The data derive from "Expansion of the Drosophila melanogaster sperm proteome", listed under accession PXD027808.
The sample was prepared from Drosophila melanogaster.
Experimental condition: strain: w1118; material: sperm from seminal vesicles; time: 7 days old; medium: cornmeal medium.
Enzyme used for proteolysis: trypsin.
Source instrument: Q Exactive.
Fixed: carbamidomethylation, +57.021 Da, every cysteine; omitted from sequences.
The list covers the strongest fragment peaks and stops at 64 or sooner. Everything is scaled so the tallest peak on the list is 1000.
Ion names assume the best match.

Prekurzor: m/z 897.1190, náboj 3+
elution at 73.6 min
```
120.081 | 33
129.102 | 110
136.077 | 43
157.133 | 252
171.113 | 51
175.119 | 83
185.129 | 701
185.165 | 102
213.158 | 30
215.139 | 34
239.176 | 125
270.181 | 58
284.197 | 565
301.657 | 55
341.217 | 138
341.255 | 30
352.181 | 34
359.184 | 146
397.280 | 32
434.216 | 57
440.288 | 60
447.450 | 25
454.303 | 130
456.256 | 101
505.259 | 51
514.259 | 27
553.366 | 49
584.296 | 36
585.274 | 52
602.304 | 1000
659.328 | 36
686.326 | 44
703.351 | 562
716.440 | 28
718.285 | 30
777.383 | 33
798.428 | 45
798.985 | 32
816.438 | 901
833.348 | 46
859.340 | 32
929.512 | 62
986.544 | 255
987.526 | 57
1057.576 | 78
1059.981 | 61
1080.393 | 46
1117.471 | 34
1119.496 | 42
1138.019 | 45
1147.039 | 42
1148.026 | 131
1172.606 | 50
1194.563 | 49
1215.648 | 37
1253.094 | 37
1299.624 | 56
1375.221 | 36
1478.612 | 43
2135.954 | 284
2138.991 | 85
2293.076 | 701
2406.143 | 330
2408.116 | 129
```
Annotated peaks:
| m/z | ion |
|---|---|
| 175.119 | y1 |
| 434.216 | y3 |
| 505.259 | y4 |
| 602.304 | y5 |
| 301.657 | y5(2+) |
| 703.351 | y6 |
| 352.181 | y6(2+) |
| 816.438 | y7 |
| 929.512 | y8 |
| 986.544 | y9 |
| 1057.576 | y10 |
| 1172.606 | y11 |
| 2293.076 | y21 |
| 1147.039 | y21(2+) |
| 2406.143 | y22 |
| 185.129 | b2 |
| 284.197 | b3 |
| 397.280 | b4 |
| 454.303 | b5 |
| 553.366 | b6 |
| 716.440 | b7 |
| 359.184 | y2-H2O |
| 585.274 | y5-NH3 |
| 686.326 | y6-NH3 |
| 798.428 | y7-H2O |
| 456.256 | y8-H2O(2+) |
| 1059.981 | y19-H2O(2+) |
| 1138.019 | y21-H2O(2+) |
| 1194.563 | y22-H2O(2+) |
| 157.133 | a2 |
| 171.113 | internal IG |
| 185.165 | internal LV-CO |
| 213.158 | internal LV |
| 215.139 | internal LT |
| 270.181 | internal VIG |
| 136.077 | Y immonium |
Peptide call: ALVIGVYADEEDKNDAGILTPAGW[+15.9949]R (confidence 0.75)
Precursor neutral mass: 2688.335 Da